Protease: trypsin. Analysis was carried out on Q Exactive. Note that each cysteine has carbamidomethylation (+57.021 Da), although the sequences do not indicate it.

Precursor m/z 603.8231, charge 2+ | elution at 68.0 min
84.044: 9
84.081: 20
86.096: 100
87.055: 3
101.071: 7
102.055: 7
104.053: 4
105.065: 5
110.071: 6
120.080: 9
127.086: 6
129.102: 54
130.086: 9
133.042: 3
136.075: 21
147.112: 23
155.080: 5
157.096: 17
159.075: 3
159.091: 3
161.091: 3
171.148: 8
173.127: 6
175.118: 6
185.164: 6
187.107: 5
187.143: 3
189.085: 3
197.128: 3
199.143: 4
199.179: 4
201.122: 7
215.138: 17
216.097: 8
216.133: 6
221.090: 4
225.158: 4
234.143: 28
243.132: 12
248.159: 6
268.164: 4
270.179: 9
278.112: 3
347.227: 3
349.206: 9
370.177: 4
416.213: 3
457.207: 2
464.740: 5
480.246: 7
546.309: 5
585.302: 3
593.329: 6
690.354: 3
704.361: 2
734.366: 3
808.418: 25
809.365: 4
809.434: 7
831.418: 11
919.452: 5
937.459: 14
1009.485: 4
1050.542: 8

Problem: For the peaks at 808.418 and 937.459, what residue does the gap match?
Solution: Delta = 129.041; match: glutamate (E) (residue mass 129.043).

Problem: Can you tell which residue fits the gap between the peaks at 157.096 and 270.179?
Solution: They sit 113.083 apart, and that matches leucine or isoleucine (L/I) (residue mass 113.084).

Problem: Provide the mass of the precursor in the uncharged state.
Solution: Mass (neutral) 1205.632 Da, computed as (m/z − 1.00728) × 2.

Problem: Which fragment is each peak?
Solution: 147.112 (y1 +K), 248.159 (y2 +T), 349.206 (y3 +T), 480.246 (y4 +M), 593.329 (y5 +L), 808.418 (y7 +SQ), 937.459 (y8 +E), 1050.542 (y9 +L), 157.096 (b2 +GV), 270.179 (b3 +L), 130.086 (y1-NH3), 704.361 (y6-NH3), 919.452 (y8-H2O), 129.102 (a2), 215.138 (int. LE-CO), 216.097 (int. SQ), 243.132 (int. LE), 84.044 (imm E-H2O), 84.081 (imm K-NH3), 86.096 (imm L/I), 101.071 (imm Q), 102.055 (imm E), 104.053 (imm M)

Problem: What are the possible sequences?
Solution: GVLESQLMTTK
Confidence in the match: 0.99

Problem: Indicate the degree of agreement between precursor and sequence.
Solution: The calculated m/z comes out at 603.8236, for an error of -0.8 ppm.

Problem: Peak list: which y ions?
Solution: y1, y2, y3, y4, y5, y7, y8 and y9.

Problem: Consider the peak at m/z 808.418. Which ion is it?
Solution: The peak at m/z 808.418 is assigned to y7, which represents the last 7 residues (SQLMTTK), charge 1+.